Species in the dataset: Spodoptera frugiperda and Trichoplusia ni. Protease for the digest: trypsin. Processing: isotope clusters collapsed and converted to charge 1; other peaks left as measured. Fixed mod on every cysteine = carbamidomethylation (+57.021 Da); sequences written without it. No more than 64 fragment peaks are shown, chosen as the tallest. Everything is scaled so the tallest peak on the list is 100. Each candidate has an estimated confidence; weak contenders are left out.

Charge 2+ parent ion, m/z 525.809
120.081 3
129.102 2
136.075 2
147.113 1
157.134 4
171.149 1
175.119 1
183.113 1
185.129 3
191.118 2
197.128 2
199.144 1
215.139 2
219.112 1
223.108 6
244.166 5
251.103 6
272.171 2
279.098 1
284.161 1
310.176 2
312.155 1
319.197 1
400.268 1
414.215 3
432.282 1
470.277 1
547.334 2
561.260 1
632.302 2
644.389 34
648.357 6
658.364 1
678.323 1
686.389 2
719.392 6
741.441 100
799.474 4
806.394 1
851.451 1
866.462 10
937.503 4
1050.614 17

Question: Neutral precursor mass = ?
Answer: Subtract 1.00728 from the m/z and multiply the result by 2: 1049.603 Da.

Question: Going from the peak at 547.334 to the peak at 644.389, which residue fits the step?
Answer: Delta = 97.055; match: proline (P) (residue mass 97.053).

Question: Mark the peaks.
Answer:
- y1 +R, 175.119
- y2 +P, 272.171
- y3 +K, 400.268
- y4 +F, 547.334
- y5 +P, 644.389
- y6 +P, 741.441
- b3 +(pyro)-QVV, 310.176
- a2, 183.113
- p, 1050.614
- int. VV-CO, 171.149
- int. VP, 197.128
- int. VV, 199.144
- int. PPFK, 470.277
- imm(F), 120.081

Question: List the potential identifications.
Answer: {"(pyro)-QVVPPFKPR": "very strong"}

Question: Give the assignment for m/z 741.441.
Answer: Ion: y6. m/z: 741.441. Corresponds to the last 6 residues (PPFKPR), charge 1+.

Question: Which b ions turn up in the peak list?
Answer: b3.